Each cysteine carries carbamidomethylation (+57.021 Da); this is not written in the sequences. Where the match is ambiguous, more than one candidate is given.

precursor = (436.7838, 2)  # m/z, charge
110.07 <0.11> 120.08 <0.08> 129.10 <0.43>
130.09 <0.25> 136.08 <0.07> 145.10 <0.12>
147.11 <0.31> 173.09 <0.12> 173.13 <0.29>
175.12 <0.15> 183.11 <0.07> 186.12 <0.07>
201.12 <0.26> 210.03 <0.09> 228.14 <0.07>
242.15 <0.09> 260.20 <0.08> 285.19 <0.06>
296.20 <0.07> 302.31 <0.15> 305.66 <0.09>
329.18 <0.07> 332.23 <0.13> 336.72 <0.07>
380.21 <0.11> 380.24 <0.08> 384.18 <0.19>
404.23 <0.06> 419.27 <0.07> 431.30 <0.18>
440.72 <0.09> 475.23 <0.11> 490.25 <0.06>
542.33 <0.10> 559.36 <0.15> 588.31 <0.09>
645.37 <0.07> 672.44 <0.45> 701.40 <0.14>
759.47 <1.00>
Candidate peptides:
  ISLQVGKK - near certain
PTMs: none
Calculated mass: 871.5491 Da
Mass error: +4.5 ppm
Matched intensity: 67%
Backbone bonds with an ion: 6 of 7
Observed mass: 871.553 Da
Stretches of unproven order: G6-K7
Fragment assignments:
110.07 <0.11> [unassigned] 120.08 <0.08> [unassigned] 129.10 <0.43> [y1-H2O]
130.09 <0.25> [y1-NH3] 136.08 <0.07> [unassigned] 145.10 <0.12> [unassigned]
147.11 <0.31> [y1] 173.09 <0.12> [unassigned] 173.13 <0.29> [a2]
175.12 <0.15> [unassigned] 183.11 <0.07> [b2-H2O] 186.12 <0.07> [internal-GK]
201.12 <0.26> [b2] 210.03 <0.09> [unassigned] 228.14 <0.07> [internal-QV]
242.15 <0.09> [internal-LQ] 260.20 <0.08> [unassigned] 285.19 <0.06> [internal-VGK]
296.20 <0.07> [b3-H2O] 302.31 <0.15> [unassigned] 305.66 <0.09> [unassigned]
329.18 <0.07> [internal-SLQ] 332.23 <0.13> [y3] 336.72 <0.07> [y6(2+)]
380.21 <0.11> [unassigned] 380.24 <0.08> [y7(2+)] 384.18 <0.19> [unassigned]
404.23 <0.06> [unassigned] 419.27 <0.07> [unassigned] 431.30 <0.18> [y4]
440.72 <0.09> [unassigned] 475.23 <0.11> [unassigned] 490.25 <0.06> [unassigned]
542.33 <0.10> [y5-NH3] 559.36 <0.15> [y5] 588.31 <0.09> [unassigned]
645.37 <0.07> [unassigned] 672.44 <0.45> [y6] 701.40 <0.14> [unassigned]
759.47 <1.00> [y7]

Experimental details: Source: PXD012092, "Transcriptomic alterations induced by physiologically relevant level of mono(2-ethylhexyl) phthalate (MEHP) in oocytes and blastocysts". The analysed material came from Bos taurus. Sample details: material: in vitro matured oocytes (pool of 200). Enzyme used for proteolysis: trypsin. Instrument for these spectra: Q Exactive.